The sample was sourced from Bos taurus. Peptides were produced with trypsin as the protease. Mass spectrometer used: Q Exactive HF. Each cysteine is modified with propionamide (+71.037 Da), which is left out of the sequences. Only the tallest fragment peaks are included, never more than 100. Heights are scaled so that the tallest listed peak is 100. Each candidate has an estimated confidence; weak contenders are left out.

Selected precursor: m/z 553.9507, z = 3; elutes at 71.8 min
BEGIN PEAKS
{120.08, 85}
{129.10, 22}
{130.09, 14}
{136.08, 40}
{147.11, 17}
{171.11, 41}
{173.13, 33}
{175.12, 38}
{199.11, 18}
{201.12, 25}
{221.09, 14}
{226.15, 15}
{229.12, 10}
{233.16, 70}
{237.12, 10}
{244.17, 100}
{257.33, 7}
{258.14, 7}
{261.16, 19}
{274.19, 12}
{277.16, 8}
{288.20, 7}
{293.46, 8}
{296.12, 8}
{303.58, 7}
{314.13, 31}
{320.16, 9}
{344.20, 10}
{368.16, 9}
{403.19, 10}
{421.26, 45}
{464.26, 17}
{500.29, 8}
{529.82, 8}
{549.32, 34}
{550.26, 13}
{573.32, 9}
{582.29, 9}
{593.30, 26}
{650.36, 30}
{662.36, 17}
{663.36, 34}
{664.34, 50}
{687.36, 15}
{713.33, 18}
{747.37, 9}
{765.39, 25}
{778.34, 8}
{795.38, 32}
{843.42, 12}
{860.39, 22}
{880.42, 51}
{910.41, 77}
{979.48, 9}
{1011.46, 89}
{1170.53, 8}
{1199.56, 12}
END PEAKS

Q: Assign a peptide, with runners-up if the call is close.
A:
#1 FITVGYVDDTQFVR, 99%

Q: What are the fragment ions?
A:
120.08: Imm-F
233.16: a2
880.42: y7
421.26: y3
136.08: Imm-Y
175.12: y1
663.36: b6-H2O
549.32: y4
650.36: y5
765.39: y6
261.16: b2
274.19: y2
1199.56: y10
344.20: b3-H2O
979.48: y8
747.37: y6-H2O
320.16: int. VGY
500.29: b5-H2O
258.14: int. TVG

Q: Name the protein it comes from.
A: MHC class I antigen (4221.1, O77973), residues 46 to 59; the same sequence is also encoded elsewhere (other genes: 27).

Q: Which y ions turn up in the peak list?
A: y1, y2, y3, y4, y5, y6, y7, y8 and y10.